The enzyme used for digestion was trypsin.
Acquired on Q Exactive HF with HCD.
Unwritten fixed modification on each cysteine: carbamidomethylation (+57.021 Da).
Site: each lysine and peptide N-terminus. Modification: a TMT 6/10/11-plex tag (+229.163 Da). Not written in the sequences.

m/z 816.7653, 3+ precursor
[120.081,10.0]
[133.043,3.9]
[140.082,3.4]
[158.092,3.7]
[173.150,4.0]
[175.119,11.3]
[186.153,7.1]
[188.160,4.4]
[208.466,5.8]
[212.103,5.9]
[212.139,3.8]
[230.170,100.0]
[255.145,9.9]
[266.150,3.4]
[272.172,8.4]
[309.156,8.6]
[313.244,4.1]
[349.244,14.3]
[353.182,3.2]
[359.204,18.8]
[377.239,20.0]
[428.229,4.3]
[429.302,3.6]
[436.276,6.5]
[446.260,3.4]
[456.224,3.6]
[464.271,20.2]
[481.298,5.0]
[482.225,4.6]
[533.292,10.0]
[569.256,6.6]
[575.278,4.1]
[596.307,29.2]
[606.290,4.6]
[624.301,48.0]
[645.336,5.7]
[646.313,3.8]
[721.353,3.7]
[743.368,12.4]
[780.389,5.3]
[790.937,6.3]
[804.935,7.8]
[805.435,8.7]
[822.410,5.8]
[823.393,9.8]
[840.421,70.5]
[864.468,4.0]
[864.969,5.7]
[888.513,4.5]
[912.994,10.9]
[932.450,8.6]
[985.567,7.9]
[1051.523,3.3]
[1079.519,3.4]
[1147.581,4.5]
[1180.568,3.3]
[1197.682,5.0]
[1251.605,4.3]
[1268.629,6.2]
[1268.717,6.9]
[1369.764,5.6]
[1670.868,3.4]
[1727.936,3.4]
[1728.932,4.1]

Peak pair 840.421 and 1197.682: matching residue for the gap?
The two peaks differ by 357.261; this matches lysine (K) with a TMT 6/10/11-plex tag, residue mass 357.258.

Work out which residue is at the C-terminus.
R, arginine.

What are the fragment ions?
175.119 y1 | 272.172 y2 | 359.204 y3 | 575.278 y5 | 646.313 y6 | 743.368 y7 | 840.421 y8 | 1197.682 y9 | 1268.717 y10 | 1369.764 y11 | 1727.936 y14 | 864.468 y14(2+) | 912.994 y15(2+) | 377.239 b1 | 464.271 b2 | 624.301 b3 | 721.353 b4 | 932.450 b6 | 1079.519 b7 | 1180.568 b8 | 1251.605 b9 | 804.935 b10(2+) | 158.092 y1-17 | 255.145 y2-17 | 822.410 y8-18 | 823.393 y8-17 | 446.260 b2-18 | 606.290 b3-18 | 349.244 a1 | 436.276 a2 | 596.307 a3 | 1051.523 a7 | 212.103 internal PN | 266.150 internal PPA | 309.156 internal PPN | 353.182 internal PPAS | 429.302 internal AK | 456.224 internal PPNF | 482.225 internal PPASE | 569.256 internal PPASES | 888.513 internal PNFTAK | 120.081 imm F | 133.043 imm C(cam) | 230.170 cleaved tag | 805.435 b10(2+) 13C | 864.969 y14(2+) 13C | 1728.932 y14 13C

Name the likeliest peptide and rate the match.
  FSCPPNFTAKPPASESPR (prob. 99%)

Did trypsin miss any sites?
It has none.